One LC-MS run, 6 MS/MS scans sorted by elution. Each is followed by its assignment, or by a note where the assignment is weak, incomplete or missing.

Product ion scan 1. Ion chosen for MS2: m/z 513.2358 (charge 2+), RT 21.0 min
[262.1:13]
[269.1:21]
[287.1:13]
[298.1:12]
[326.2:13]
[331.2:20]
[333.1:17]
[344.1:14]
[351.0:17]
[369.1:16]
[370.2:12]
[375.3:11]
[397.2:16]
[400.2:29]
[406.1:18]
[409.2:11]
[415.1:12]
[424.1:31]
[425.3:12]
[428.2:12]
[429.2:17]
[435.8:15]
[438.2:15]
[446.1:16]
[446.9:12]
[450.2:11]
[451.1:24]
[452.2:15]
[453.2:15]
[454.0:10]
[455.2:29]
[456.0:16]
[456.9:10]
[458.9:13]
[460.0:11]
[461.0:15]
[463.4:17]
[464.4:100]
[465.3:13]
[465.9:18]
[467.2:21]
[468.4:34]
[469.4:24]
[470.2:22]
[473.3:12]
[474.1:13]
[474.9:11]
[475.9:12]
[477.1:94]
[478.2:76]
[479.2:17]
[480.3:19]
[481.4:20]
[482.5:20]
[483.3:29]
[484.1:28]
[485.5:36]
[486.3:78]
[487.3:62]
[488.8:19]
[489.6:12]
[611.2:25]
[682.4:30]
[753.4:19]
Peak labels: -
ID: unidentified

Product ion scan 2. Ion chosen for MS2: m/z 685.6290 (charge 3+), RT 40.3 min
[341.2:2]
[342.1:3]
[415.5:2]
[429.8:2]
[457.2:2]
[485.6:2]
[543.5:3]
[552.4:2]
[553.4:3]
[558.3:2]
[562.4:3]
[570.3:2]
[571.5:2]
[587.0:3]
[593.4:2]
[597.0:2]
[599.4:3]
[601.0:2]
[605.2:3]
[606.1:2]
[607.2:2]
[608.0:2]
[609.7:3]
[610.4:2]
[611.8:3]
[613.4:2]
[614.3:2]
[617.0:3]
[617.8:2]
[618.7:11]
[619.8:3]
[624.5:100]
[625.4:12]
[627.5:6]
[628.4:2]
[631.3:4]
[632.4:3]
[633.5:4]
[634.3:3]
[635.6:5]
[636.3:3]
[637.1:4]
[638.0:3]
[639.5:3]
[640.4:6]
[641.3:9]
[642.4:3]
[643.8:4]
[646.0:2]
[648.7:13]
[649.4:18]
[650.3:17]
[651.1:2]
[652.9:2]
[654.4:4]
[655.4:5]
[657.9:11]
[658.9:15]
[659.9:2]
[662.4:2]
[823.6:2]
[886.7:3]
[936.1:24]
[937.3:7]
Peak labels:
649.4: b(6)
ID: DSFLADQLDPIY(+79.97)VAYNM
Estimated probability: 20%
Could also be: DSFLADQLDPIYVAY(+79.97)NM 5%; something else 75%

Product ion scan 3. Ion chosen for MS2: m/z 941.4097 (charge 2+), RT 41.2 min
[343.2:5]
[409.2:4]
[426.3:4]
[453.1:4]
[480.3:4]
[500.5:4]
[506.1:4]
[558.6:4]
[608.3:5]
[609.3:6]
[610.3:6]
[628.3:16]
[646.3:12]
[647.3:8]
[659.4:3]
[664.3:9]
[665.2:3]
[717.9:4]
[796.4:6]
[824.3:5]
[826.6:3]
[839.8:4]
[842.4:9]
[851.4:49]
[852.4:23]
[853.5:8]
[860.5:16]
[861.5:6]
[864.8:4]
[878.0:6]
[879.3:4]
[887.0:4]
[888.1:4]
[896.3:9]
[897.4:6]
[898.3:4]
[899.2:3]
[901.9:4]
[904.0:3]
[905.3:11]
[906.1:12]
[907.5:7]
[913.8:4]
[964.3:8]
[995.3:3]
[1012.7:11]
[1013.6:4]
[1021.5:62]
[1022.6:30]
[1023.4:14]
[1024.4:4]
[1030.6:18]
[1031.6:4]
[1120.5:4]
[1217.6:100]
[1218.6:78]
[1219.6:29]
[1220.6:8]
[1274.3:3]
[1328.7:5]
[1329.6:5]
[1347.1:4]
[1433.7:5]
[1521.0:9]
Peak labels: -
ID: none found

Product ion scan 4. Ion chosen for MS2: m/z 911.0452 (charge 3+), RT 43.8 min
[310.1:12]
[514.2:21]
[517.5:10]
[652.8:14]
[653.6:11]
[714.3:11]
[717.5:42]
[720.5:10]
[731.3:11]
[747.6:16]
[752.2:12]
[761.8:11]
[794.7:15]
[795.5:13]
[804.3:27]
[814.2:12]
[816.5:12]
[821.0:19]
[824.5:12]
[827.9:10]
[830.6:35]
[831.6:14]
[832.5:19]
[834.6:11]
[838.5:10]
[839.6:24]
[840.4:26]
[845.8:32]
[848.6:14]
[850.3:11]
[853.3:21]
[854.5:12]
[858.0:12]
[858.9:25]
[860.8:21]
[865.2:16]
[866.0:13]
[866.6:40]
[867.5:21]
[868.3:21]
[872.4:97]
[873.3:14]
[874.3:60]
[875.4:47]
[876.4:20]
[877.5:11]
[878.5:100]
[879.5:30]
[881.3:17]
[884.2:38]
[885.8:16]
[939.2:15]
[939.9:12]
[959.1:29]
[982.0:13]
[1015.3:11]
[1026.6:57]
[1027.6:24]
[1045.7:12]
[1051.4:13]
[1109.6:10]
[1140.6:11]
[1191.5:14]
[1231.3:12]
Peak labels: -
ID: no reliable match

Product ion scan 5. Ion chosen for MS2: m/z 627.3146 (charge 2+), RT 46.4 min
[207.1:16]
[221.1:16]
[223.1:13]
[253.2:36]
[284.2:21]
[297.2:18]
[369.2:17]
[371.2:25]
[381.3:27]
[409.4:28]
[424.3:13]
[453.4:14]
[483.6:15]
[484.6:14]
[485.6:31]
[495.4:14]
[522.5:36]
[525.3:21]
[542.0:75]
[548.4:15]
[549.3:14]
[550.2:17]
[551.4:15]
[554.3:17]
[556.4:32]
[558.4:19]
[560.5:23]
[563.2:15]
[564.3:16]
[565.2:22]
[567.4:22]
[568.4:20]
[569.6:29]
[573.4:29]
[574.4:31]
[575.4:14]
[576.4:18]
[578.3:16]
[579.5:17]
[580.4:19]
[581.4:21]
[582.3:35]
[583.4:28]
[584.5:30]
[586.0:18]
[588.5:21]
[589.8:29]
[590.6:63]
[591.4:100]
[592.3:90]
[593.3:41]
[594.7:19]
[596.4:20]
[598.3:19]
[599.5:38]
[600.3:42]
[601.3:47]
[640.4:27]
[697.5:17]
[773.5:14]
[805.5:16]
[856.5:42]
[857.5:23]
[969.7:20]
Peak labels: -
ID: no reliable match

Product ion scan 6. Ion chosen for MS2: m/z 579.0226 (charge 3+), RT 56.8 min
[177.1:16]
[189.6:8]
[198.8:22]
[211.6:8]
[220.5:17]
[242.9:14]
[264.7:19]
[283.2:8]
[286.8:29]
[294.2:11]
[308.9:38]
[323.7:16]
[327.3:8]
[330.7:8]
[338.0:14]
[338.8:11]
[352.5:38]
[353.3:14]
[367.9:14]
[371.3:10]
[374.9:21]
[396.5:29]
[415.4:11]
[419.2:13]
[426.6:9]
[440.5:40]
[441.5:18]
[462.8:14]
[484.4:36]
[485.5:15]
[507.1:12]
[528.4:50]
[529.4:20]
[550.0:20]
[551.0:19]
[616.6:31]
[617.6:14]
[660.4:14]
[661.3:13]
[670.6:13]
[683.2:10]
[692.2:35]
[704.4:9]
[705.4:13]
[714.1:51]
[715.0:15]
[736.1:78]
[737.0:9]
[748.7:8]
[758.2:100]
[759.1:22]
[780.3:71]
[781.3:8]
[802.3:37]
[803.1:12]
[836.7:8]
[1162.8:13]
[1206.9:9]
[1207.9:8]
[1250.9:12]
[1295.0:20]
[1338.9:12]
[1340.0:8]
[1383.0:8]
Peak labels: -
ID: unknown

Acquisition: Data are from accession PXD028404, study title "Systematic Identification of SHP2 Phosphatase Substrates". The sample material stems from Homo sapiens. The study identifies direct substrates of the tyrosine phosphatase SHP2 (PTPN11) by combining three phosphoproteomic experiments in SHP2-knockout HEK293 cells re-expressing wild-type or substrate-trapping (C459S/D425A) SHP2 after EGF stimulation. The experiments are pull-down of the trapping mutant complex, global phosphotyrosine profiling, and an in vitro dephosphorylation assay of vanadate-released trapped substrates. DOK1 pull-downs were used for validation. Experimental condition: strain: HEK293 SHP2 knockout; material: cells; genotype: SHP2 C459S/D425A substrate-trapping mutant; treatment: EGF; extract: global, PT66 phosphotyrosine antibody and PolyMAC enrichment. Digestion: trypsin. Acquisition: CID on LTQ Orbitrap Velos. The fragment scans are low resolution (about ±0.5 m/z).